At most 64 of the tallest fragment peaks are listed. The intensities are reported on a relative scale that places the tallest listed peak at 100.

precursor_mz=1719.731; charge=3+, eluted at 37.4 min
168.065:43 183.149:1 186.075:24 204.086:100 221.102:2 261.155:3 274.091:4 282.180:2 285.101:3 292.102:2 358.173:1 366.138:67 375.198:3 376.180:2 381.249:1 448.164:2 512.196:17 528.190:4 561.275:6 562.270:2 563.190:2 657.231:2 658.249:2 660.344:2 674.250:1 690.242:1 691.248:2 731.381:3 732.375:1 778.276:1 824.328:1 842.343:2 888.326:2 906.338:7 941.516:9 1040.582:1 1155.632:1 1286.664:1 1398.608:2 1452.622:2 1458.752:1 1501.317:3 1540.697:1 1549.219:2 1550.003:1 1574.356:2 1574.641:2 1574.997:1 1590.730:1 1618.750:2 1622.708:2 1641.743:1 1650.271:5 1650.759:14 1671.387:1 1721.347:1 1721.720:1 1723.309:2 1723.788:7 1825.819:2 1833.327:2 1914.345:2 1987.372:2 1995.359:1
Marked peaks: none made
Peptide matches: no peptide assigned

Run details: The sample was digested using trypsin. Fragmentation technique: HCD.